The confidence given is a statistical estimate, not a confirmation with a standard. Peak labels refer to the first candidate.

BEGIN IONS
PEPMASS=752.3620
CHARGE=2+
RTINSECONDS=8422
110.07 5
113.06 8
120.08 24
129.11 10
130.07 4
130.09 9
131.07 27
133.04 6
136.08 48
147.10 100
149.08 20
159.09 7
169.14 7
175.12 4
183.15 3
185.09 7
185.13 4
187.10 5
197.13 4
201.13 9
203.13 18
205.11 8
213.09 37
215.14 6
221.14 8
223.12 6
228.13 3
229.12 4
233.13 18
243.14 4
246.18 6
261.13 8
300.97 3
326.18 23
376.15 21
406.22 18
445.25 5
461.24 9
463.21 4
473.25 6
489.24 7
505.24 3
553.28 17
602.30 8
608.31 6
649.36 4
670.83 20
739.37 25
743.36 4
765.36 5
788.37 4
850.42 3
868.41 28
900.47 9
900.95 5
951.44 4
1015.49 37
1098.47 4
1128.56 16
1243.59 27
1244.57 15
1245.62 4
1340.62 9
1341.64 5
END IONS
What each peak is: 246.18 (y2 +VK), 406.22 (y3 +C(+57.02)), 553.28 (y4 +F), 739.37 (y5 +W), 868.41 (y6 +E), 1015.49 (y7 +F), 1128.56 (y8 +L), 1243.59 (y9 +D), 670.83 (y10++ +P), 261.13 (b2 +YP), 376.15 (b3 +D), 489.24 (b4 +L), 951.44 (b7 +FEW), 130.09 (y1-NH3), 233.13 (a2), 461.24 (a4), 743.36 (precursor-H2O++), 185.09 (internal PD-CO), 201.13 (internal DL-CO), 213.09 (internal PD), 229.12 (internal DL), 326.18 (internal PDL), 473.25 (internal PDLF), 788.37 (internal PDLFEW), 120.08 (immonium F), 133.04 (immonium C(cam)), 136.08 (immonium Y), 159.09 (immonium W)
Possible sequences:
1. YPDLFEWFC(+57.02)VK - 0.99
Chemical formula: C74H98N14O18S
Error: +12.6 ppm
Intensity explained: 56%
Backbone bonds with an ion: 9 of 10
Protein match: Protein disulfide isomerase CRELD2 (CRELD2, Q6UXH1)
Protein positions: 112-122
Specificity: one end was not made by the enzyme
Order not fixed by the main ion series: V10-K11

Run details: The sample derives from Homo sapiens. Experimental condition: strain: HK-2; material: cells. The protease here was trypsin. Instrument: Q Exactive; fragmentation: HCD.